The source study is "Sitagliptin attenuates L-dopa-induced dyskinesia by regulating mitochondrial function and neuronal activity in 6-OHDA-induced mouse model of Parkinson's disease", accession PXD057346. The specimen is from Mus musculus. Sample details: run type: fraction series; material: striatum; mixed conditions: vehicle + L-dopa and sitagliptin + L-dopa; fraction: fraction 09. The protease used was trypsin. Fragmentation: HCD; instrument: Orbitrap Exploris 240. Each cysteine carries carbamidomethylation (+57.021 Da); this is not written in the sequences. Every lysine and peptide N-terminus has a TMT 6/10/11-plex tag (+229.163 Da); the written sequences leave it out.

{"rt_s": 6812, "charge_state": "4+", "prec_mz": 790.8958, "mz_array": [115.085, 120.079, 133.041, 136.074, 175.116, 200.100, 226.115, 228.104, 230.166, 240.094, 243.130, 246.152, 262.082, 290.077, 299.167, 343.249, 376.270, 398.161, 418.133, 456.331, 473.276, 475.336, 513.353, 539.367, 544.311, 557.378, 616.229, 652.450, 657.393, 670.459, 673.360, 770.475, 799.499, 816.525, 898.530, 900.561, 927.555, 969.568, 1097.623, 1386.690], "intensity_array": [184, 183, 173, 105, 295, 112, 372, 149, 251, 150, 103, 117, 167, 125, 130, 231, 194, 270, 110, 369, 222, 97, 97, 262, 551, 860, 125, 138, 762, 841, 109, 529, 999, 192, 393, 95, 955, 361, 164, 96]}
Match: LLTLEQPQGDSMMTCEQAQLLANLAR [firm]
Chemical formula: C130[13C]4H227N36[15N]O44S3 | Monoisotopic mass: 3159.5929 Da | Bond coverage: 16 of 25 | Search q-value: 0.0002 | Protein match: Catechol O-methyltransferase domain-containing protein 1 (Comtd1, Q8BIG7) | Precursor neutral mass: 3159.554 Da | Stretches of unproven order: P7-T14, C15-E16, N23-L24
Ion assignments:
m/z 175.12: y1
m/z 246.15: y2
m/z 473.28: y4
m/z 544.31: y5
m/z 657.39: y6
m/z 770.48: y7
m/z 898.53: y8
m/z 969.57: y9
m/z 1097.62: y10
m/z 1386.69: y12
m/z 343.25: b1
m/z 456.33: b2
m/z 557.38: b3
m/z 670.46: b4
m/z 799.50: b5
m/z 927.56: b6
m/z 539.37: b3-18
m/z 652.45: b4-18
m/z 200.10: internal-QA
m/z 226.12: internal-QP
m/z 243.13: internal-LE
m/z 262.08: internal-TC
m/z 290.08: internal-CE
m/z 299.17: internal-LAN
m/z 398.16: internal-PQGD
m/z 418.13: internal-CEQ
m/z 616.23: internal-PQGDSM
m/z 133.04: imm C(cam)
m/z 230.17: intact tag